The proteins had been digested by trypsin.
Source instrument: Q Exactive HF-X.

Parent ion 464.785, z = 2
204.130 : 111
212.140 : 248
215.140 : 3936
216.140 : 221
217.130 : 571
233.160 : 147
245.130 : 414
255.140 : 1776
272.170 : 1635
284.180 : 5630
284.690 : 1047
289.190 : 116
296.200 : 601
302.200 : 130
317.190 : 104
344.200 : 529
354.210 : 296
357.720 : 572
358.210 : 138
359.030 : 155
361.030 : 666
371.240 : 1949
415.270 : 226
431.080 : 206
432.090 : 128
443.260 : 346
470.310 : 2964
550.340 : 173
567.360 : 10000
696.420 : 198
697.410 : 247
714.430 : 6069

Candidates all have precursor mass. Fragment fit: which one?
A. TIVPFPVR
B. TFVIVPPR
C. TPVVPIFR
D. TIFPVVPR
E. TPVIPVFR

Answer: D

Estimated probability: 99%
Fragment annotation: 215.140 is b2; 245.130 is FP internal; 272.170 is y2; 284.180 is y5^2; 344.200 is b3-18; 354.210 is y3-17; 357.720 is y6^2; 358.210 is IFP internal; 371.240 is y3; 470.310 is y4; 550.340 is y5-17; 567.360 is y5; 697.410 is y6-17; 714.430 is y6